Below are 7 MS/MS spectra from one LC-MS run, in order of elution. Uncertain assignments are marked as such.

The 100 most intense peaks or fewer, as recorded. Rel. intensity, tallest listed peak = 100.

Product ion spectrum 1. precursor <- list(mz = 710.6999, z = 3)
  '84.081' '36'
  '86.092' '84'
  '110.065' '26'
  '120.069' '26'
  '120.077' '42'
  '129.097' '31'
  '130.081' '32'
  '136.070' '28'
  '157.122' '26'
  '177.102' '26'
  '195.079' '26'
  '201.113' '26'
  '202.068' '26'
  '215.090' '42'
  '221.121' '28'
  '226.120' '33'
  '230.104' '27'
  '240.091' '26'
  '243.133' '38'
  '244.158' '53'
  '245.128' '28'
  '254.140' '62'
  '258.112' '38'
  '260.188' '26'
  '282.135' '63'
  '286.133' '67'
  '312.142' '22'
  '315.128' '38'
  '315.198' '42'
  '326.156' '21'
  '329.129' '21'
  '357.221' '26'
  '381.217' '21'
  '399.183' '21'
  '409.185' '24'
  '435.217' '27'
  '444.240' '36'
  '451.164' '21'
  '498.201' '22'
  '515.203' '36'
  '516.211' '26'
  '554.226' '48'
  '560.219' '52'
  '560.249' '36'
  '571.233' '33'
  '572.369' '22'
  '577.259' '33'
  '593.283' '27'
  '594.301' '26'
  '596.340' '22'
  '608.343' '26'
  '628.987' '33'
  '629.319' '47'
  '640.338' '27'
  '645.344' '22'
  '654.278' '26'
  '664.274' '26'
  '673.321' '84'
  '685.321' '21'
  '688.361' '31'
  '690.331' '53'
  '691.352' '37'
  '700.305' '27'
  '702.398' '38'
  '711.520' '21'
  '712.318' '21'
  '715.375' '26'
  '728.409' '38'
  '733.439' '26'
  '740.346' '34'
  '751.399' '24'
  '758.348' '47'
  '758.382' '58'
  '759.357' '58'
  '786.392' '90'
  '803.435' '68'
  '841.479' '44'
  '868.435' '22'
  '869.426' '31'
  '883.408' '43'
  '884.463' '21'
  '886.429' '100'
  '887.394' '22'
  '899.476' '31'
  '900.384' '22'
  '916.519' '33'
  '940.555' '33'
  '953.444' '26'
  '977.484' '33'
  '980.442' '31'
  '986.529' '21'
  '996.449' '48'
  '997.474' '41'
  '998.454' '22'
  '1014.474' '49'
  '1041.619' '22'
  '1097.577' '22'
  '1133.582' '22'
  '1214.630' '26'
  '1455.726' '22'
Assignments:
  886.429 y8
  786.392 b6-NH3
  673.321 b5-NH3
  803.435 b6
  758.382 y7
  690.331 b5
  1014.474 y9
  315.198 y3
  997.474 y9-NH3
  315.128 internal-QGE
  84.081 K-NH3 immonium
  444.240 y4
  740.346 y7-H2O
  577.259 b4
  916.519 b7
  899.476 b7-NH3
  986.529 b8-NH3
Plausible peptides:
* (cam)-QLYDLLLSIQQGEQEAPK | 25%
* QLYD(cam)LLLSIQQGEQEAPK | 5%
* other | 70%
Observed mass: 2129.078 Da

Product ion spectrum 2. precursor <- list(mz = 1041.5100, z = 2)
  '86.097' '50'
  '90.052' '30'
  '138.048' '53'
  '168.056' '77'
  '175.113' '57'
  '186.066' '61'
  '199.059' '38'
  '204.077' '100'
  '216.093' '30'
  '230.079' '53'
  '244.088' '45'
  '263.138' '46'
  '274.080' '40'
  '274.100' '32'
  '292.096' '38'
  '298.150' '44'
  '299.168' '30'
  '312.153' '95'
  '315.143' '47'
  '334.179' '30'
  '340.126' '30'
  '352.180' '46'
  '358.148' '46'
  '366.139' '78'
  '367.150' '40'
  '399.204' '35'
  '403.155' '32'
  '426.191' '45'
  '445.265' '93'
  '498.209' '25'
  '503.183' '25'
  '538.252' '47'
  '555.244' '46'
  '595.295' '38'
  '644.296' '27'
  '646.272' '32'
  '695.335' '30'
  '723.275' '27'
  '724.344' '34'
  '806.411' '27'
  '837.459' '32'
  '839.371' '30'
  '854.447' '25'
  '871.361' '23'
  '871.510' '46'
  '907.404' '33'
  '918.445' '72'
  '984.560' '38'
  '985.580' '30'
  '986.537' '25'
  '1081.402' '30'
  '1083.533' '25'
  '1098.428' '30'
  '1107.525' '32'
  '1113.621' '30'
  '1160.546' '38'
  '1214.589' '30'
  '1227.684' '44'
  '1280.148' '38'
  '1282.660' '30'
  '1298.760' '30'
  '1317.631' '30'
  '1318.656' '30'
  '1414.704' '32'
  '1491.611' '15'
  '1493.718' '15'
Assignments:
  312.153 b3
  86.097 L/I immonium
  555.244 b5
  871.510 y8
  426.191 b4
  1227.684 y11
  984.560 y9
  1098.428 b10
  1081.402 b10-NH3
  1113.621 y10
Plausible peptides:
* TN(-nh3)LNENDANEIQNAINALK | 20%
* TNLN(-nh3)ENDANEIQNAINALK | 10%
* TNLNEN(-nh3)DANEIQNAINALK | 5%
* other | 65%
Observed mass: 2081.005 Da

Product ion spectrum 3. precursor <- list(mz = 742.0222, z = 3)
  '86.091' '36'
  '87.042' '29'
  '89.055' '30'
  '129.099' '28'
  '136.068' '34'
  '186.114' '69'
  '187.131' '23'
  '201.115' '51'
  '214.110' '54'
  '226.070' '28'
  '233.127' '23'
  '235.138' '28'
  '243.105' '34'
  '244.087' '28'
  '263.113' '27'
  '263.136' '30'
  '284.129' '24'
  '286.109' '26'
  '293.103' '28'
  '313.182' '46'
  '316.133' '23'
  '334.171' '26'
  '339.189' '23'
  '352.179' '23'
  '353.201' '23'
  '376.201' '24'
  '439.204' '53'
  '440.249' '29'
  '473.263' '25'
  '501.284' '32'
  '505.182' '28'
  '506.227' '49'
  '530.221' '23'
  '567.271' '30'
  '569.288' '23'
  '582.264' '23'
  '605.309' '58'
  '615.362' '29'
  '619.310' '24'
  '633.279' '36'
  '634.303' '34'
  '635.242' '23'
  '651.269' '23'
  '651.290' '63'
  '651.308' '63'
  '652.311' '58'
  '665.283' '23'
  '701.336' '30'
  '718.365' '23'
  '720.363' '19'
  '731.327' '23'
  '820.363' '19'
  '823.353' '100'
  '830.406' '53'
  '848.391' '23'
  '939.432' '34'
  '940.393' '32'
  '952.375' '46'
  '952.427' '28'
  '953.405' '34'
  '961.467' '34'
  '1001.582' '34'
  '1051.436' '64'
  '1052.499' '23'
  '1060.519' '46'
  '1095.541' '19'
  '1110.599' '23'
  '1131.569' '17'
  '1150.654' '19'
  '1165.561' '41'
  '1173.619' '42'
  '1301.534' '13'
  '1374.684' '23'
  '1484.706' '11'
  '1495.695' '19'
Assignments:
  823.353 y7
  1051.436 y9
  651.290 y5
  313.182 b3
  1060.519 b9
  952.375 y8
  1173.619 b10
  633.279 y5-H2O
  961.467 b8
  701.336 b6-NH3
  129.099 y1-H2O
  718.365 b6
Plausible peptides:
* NVVYEIENVLVEGDPN(deam)YEK | 50%
* other | 50%
Observed mass: 2223.045 Da

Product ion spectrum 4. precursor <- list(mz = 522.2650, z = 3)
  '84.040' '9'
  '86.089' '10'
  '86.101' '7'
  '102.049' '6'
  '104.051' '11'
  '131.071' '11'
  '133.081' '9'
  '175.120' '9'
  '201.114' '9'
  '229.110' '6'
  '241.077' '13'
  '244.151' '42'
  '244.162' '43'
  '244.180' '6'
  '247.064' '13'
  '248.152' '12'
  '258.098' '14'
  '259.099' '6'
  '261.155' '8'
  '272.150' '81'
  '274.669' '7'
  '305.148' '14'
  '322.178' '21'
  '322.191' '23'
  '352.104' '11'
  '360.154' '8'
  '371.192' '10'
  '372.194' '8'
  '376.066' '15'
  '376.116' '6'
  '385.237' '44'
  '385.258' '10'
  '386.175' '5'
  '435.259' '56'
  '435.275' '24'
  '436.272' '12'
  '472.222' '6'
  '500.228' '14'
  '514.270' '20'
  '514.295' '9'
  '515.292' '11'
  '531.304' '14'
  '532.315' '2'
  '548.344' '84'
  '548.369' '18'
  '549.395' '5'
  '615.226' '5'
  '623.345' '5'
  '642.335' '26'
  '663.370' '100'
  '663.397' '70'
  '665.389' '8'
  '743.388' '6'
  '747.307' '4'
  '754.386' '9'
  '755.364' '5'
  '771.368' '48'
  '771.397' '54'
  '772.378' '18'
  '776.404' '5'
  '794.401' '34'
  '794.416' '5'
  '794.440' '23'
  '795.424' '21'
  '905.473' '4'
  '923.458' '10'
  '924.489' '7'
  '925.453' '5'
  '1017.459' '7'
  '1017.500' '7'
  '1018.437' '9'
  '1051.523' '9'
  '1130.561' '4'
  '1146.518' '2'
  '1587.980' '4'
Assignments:
  663.370 y5
  771.397 b6
  385.237 b3
  244.162 a2
  642.335 b5
  435.275 y3
  322.191 y2
  104.051 M immonium
  371.192 internal-IEQ
  923.458 y7
  1051.523 y8
  175.120 y1
  514.295 b4
  1017.459 b8
  376.116 internal-EMD
  776.404 y6-H2O
  794.416 y6
  905.473 y7-H2O
  1130.561 b9
Plausible peptides:
* (cam)-TIIEQEMDLLFR | 50%
* TIIE(cam)QEMDLLFR | 15%
* other | 35%
Observed mass: 1563.773 Da

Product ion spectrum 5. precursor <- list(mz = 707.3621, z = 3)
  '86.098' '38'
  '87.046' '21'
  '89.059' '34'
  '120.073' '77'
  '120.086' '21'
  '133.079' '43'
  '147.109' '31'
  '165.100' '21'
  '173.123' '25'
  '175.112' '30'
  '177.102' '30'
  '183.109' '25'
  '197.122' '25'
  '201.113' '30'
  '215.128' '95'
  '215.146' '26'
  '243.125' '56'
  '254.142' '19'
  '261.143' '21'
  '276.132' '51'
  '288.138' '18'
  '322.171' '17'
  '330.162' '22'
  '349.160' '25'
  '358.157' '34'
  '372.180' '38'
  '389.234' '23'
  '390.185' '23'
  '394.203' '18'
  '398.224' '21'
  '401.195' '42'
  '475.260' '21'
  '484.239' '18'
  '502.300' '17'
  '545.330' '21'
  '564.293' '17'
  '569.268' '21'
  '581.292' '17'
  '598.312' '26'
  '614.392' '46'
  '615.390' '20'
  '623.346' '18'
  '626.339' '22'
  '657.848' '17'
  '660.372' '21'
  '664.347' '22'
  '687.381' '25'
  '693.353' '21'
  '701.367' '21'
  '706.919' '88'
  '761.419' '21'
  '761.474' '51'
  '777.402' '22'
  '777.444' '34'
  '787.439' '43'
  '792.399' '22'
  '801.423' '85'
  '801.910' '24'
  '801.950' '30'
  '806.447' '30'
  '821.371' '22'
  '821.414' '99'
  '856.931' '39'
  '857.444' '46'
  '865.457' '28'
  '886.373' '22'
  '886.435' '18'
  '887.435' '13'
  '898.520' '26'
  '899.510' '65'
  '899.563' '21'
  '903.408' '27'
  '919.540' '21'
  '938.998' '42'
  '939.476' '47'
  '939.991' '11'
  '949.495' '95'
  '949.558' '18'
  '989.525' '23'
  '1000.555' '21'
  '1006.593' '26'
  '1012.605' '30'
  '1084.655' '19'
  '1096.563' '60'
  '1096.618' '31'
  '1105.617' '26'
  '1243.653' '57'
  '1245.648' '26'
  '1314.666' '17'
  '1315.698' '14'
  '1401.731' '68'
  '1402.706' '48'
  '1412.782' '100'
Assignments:
  821.414 y6
  949.495 y7
  801.423 y13++
  1401.731 y11
  1096.563 y8
  1243.653 y9
  938.998 y15++
  856.931 y14-NH3++
  86.098 L/I immonium
  865.457 y14++
  792.399 y13-H2O++
  475.260 y7++
  701.367 y11++
  657.848 y10++
  1314.666 y10
Plausible peptides:
* EIFQSISAFFKEEQIFR picked at isotope +1 | 98%
Protein match: Glucose-6-phosphate 1-dehydrogenase (zwf, Q9ZKB2) | Protein positions: 146-162 | Protein's organism: Helicobacter pylori | Observed mass: 2119.064 Da (M+1 peak)

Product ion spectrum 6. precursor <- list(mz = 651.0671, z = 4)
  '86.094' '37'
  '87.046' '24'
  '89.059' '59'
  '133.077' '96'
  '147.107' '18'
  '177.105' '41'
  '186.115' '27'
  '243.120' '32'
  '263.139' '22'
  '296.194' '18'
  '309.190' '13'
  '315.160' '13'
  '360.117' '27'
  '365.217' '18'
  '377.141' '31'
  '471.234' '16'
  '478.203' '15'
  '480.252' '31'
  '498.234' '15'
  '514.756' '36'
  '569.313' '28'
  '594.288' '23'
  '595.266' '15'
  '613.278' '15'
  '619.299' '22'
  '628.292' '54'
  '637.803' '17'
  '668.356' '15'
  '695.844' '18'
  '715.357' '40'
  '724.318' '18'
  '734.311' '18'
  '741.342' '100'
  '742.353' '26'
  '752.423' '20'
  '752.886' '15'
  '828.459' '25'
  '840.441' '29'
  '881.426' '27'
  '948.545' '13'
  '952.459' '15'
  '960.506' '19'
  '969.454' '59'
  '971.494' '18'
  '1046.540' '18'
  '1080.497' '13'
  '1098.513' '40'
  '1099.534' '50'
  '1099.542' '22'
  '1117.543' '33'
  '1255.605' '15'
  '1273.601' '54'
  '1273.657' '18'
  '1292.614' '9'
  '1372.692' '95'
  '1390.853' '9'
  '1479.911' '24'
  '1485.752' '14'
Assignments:
  741.342 y6
  1372.692 b13-H2O
  969.454 y8
  1273.601 b12-H2O
  715.357 b6
  1098.513 y9
  86.094 L/I immonium
  514.756 b9-H2O++
  1117.543 b10
  480.252 y4
  840.441 y7
  881.426 b16++
  828.459 b7
  594.288 y5
  1099.542 b10-H2O
  695.844 b13++
  365.217 y3
  724.318 y6-NH3
  1046.540 b9
  637.803 b12-NH3++
  471.234 b8-H2O++
  952.459 y8-NH3
  1485.752 b14-H2O
  1080.497 y9-H2O
Plausible peptides:
* AQLH(cam)HAIMSASSVIEEVFNDFAK | 30%
* AQLHH(cam)AIMSASSVIEEVFNDFAK | 30%
* (cam)-AQLHHAIMSASSVIEEVFNDFAK | 10%
* other | 30%
Observed mass: 2600.239 Da

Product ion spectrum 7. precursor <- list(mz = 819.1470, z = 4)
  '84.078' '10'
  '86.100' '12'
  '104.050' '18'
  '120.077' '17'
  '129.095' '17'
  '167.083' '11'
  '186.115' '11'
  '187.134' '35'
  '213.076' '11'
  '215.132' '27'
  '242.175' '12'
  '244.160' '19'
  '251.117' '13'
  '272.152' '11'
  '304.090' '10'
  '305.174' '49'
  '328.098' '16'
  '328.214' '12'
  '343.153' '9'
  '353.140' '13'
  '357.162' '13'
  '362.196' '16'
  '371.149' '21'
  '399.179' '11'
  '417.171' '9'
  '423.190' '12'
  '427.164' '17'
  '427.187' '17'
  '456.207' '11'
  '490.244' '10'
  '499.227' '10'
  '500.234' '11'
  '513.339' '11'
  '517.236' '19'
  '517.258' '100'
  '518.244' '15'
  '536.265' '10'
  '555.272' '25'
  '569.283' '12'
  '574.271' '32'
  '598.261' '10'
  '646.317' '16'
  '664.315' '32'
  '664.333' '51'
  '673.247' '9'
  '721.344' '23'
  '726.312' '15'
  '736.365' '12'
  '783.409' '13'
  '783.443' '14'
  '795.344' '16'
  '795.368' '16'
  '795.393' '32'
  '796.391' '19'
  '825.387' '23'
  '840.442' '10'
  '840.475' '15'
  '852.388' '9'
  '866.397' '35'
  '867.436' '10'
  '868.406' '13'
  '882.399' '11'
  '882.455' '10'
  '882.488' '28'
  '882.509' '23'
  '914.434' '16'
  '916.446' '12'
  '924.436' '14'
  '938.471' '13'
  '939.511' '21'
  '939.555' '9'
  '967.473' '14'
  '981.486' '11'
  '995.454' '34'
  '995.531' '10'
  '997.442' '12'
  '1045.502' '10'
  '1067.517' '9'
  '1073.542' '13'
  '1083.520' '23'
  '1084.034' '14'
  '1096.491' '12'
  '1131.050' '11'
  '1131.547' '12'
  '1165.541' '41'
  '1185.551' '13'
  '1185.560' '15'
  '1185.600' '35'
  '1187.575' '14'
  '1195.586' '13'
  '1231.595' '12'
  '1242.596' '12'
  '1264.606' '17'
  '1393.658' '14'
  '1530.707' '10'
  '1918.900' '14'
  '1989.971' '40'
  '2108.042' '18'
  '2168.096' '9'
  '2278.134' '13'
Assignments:
  517.258 y5
  664.333 y6
  305.174 y3
  1165.541 y11
  1185.600 b10
  866.397 y8
  995.454 y9
  574.271 y11-H2O++
  1083.520 b20++
  939.511 b8
  244.160 a2
  104.050 M immonium
  1264.606 y12
  795.368 y7
  646.317 y6-H2O
  1393.658 y13
  1195.586 b22-H2O++
  1131.547 b21-H2O++ isotope
  1231.595 b23-NH3++
  1242.596 b11
  513.339 b4
  1131.050 b21-H2O++
  456.207 internal-KPDD
  500.234 y5-NH3
  1530.707 y14
  840.442 b7
  673.247 internal-PDDVMD
  417.171 internal-FPDG
Plausible peptides:
* (cam)-TLLKPDDVMDGVASMIHEVGIEAMFPDGTK | 50%
* TLLK(cam)PDDVMDGVASMIHEVGIEAMFPDGTK | 20%
* other | 30%
Observed mass: 3272.559 Da

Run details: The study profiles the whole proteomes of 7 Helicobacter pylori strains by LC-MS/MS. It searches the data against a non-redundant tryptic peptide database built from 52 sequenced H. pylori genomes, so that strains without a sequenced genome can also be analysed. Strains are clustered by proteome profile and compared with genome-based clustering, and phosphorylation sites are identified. Sample conditions: organism: Helicobacter pylori. The digestion used trypsin.